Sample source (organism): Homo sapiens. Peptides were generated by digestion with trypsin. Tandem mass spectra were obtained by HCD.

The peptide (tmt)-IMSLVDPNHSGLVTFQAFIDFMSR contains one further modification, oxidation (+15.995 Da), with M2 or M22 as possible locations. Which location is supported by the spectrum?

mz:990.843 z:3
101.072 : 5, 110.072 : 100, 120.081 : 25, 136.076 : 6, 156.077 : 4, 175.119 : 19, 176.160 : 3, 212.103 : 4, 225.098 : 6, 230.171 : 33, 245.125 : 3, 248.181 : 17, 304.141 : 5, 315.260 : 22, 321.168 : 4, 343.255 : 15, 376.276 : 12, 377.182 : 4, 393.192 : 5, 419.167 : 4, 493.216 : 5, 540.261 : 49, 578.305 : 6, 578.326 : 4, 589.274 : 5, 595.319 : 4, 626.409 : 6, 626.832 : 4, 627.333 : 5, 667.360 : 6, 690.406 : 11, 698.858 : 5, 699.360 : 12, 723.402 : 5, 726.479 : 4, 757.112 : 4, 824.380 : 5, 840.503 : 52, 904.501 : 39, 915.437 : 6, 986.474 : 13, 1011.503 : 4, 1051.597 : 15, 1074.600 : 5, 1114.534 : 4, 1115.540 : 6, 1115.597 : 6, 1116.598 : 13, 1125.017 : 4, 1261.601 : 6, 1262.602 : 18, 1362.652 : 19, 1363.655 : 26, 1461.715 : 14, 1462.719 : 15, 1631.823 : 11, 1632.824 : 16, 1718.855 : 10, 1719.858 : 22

With the modification on M2 there is a fit to y4 at 540.261, b6 at 904.501 and y11 at 1362.652; with it on M22 there is not. The site is M2, and the peptide is written (tmt)-IM(ox)SLVDPNHSGLVTFQAFIDFMSR.

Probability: 0.99
Marked peaks: 175.119: y1, 393.192: y3, 540.261: y4, 915.437: y7, 986.474: y8, 1114.534: y9, 1261.601: y10, 1362.652: y11, 1461.715: y12, 1631.823: y14, 1718.855: y15, 343.255: b1, 690.406: b4, 904.501: b6, 1115.597: b8, 626.832: b9^2, 698.858: b11^2, 245.125: y2-NH3, 626.409: b4-CH4SO, 840.503: b6-CH4SO, 1051.597: b8-CH4SO, 315.260: a1, 212.103: internal-PN, 225.098: internal-HS, 377.182: internal-TFQ, 493.216: internal-PNHSG, 101.072: imm Q, 110.072: imm H, 120.081: imm F, 230.171: whole tag, 627.333: b9^2 13C, 1363.655: y11 13C, 1462.719: y12 13C, 1632.824: y14 13C